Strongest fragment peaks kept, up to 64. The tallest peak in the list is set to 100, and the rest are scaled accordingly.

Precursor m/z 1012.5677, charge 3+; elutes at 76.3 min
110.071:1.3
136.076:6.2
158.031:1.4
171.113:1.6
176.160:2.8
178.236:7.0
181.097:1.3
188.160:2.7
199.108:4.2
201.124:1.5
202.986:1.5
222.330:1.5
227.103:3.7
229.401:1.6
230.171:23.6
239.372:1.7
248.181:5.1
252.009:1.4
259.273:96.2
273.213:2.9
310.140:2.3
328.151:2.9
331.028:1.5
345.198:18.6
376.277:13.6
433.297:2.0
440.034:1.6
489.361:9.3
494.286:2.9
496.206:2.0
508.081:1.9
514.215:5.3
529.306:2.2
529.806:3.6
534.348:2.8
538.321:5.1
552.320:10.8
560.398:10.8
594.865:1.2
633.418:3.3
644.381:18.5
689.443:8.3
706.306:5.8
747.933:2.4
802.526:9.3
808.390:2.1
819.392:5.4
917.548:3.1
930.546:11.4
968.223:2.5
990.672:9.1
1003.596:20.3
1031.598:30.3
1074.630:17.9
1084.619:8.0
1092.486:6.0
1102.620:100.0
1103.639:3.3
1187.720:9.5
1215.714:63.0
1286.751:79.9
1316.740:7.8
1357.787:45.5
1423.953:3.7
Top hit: (tmt)-DK(tmt)GGNTAIAAYVTPETADIEALK(tmt)
ID confidence: 99%
Other possibilities: none in contention
PTMs: a TMT 6/10/11-plex tag on the N-terminus, a TMT 6/10/11-plex tag on K2 and a TMT 6/10/11-plex tag on K23; Calculated monoisotopic mass: 3034.6795 Da; Precursor error: +0.6 ppm; Bond coverage: 13 of 22; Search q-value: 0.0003; From protein: Surfactin synthase subunit 2 (srfAB, Q04747); Protein positions: 2963-2985; Taxon: Bacillus subtilis; Residues the ladder does not order: K2-N5, Y11-A17
Ion assignments:
376.277	y1
489.361	y2
560.398	y3
689.443	y4
802.526	y5
917.548	y6
345.198	b1
930.546	b5
1031.598	b6
1102.620	b7
1215.714	b8
1286.751	b9
1357.787	b10
1084.619	b7-H2O
1003.596	a6
1074.630	a7
1187.720	a8
171.113	int TP-CO
181.097	int TP-H2O
199.108	int TP
201.124	int VT
227.103	int PE
310.140	int TPE-H2O
328.151	int TPE
514.215	int PETAD
136.076	immonium Y
230.171	cleaved tag

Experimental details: The material is from Bacillus subtilis PY79. Experimental condition: strain: PY79; material: mature spores; extract: high pH reversed-phase peptide fraction; fraction: 4. Proteolysis: trypsin. Instrument = Orbitrap Fusion.